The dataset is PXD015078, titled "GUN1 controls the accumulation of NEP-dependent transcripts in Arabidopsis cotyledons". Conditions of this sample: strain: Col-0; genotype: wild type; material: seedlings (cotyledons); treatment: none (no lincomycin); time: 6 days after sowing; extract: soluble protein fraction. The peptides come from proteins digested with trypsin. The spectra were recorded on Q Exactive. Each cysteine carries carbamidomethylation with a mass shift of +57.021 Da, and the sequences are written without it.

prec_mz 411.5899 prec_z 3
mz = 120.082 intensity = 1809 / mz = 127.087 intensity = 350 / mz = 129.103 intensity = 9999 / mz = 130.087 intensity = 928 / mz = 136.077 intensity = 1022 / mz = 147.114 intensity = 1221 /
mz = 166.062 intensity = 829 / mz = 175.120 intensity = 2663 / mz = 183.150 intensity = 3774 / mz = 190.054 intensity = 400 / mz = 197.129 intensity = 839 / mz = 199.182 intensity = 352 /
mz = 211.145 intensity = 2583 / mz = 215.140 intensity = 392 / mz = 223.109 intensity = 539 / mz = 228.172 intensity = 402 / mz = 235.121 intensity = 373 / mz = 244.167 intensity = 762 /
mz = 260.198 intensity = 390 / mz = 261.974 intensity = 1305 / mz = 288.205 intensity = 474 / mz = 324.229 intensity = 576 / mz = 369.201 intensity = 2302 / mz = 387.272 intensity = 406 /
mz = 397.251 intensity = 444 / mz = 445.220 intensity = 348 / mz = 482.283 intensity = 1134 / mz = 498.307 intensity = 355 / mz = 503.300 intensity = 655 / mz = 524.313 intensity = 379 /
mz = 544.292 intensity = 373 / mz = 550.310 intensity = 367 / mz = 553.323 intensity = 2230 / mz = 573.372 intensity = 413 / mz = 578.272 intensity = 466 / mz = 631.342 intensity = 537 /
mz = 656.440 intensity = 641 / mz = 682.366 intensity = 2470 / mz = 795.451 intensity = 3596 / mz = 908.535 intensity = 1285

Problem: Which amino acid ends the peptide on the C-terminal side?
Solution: It is arginine (R).

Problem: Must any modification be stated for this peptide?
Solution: No modifications to list.

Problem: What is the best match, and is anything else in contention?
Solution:
1. VKPLLEALGHR: 99%

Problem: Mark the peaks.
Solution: 175.120 y1+, 369.201 y3+, 482.283 y4+, 553.323 y5+, 682.366 y6+, 795.451 y7+, 908.535 y8+, 503.300 y9++, 228.172 b2+, 211.145 b2-NH3+, 324.229 internal PLL, 524.313 internal PLLEA

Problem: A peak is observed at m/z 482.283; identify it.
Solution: Identity of m/z 482.283: y4+ - the last 4 residues (LGHR), charge 1+.